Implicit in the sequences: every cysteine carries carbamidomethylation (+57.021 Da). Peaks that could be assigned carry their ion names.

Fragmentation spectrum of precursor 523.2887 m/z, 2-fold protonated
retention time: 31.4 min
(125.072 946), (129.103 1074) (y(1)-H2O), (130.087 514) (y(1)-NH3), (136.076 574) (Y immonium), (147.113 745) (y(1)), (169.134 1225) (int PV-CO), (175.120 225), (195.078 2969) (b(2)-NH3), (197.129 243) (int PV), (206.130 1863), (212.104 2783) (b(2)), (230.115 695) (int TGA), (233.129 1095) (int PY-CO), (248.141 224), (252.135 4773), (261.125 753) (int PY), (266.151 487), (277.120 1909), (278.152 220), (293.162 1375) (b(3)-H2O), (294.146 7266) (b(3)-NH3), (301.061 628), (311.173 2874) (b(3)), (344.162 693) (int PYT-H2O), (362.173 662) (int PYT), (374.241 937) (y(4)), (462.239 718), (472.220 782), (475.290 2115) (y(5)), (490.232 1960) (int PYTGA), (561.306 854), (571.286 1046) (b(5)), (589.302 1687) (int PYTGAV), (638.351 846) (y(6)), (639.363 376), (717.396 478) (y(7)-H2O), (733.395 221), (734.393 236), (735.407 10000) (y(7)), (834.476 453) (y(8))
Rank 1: NPVPYTGAVK (near certain)
Modified residues: none; Elemental formula: C48H76N12O14; Theoretical neutral mass: 1044.5604 Da; Intensity explained: 76%; Bonds covered: 6 of 9; Source protein: Endoplasmic reticulum resident protein 29 (ERP29, P30040); Order taken from the database: N1-P2, G7-V9

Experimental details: The analysed material came from Homo sapiens. Fragmentation was carried out by HCD.